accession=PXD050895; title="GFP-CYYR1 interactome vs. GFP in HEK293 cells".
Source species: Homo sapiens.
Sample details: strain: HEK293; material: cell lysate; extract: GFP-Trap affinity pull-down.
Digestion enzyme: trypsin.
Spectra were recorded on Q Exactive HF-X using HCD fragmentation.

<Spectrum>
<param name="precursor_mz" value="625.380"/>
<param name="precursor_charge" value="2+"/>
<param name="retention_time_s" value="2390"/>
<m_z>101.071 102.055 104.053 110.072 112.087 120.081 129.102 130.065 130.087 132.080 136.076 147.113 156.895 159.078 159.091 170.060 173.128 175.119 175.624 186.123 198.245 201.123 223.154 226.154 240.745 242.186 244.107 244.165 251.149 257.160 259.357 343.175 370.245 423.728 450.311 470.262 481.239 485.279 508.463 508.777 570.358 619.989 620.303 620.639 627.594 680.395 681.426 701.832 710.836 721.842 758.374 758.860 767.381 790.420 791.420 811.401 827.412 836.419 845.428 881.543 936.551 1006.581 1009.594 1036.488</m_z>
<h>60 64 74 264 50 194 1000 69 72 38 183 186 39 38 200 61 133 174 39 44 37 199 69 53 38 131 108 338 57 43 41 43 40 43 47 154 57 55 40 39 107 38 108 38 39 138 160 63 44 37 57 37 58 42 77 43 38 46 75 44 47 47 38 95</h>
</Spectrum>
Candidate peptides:
- SLLKQPIPEPK (confidence 0.99)
Mods: none
Matched intensity: 44%
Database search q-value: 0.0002
Source protein: Midasin (MDN1, Q9NU22)
Protein positions: 1021-1031
Precursor neutral mass: 1248.745 Da
Order not shown by the fragments: S1-L2, K4-Q5, P6-I7, P8-E9
Fragment ions:
147.113	y(1)
244.165	y(2)
470.262	y(4)
680.395	y(6)
936.551	y(8)
201.123	b(2)
570.358	b(5)
1006.581	b(9)
129.102	y(1)-H2O
130.087	y(1)-NH3
226.154	y(2)-H2O
791.420	y(7)-NH3
173.128	a(2)
370.245	internal LKQ
101.071	imm(Q)
102.055	imm(E)